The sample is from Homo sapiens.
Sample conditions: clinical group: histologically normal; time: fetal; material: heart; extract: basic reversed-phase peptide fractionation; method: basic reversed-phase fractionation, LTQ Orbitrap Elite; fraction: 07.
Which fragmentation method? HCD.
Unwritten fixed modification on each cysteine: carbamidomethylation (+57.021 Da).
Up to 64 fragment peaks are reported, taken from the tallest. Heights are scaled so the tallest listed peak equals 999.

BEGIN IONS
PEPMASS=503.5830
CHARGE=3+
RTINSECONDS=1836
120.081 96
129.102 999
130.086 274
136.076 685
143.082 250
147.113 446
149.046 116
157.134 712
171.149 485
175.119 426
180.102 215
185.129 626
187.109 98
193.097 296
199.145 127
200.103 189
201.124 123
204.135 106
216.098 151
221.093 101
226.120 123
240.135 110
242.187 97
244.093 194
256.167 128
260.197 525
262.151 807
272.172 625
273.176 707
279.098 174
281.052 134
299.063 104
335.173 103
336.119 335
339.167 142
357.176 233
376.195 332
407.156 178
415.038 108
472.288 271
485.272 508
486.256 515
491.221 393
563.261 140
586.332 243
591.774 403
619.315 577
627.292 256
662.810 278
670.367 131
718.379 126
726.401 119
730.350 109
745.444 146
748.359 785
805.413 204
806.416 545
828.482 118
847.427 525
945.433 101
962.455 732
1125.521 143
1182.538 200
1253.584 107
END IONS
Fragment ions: y1 at 175.119 | y2 at 262.151 | y3 at 376.195 | y4 at 491.221 | y5 at 619.315 | y6 at 748.359 | y7 at 847.427 | y8 at 962.455 | y9 at 1125.521 | y9++ at 563.261 | y10 at 1182.538 | y10++ at 591.774 | y11 at 1253.584 | y11++ at 627.292 | y12++ at 662.810 | b2 at 185.129 | b3 at 256.167 | y6-H2O at 730.350 | y8-NH3 at 945.433 | a2 at 157.134 | int AA at 143.082 | int GY-CO at 193.097 | int AAG at 200.103 | int GY at 221.093 | int YD at 279.098 | int GYD at 336.119 | int AGYD at 407.156 | Y immonium at 136.076
Proposed peptides: {"LAAAGYDVEKN(deam)NSR": "75%", "LAAAGYDVEKNN(deam)SR": "25%"}
These differ only in where the modification sits.
Measured neutral mass: 1507.727 Da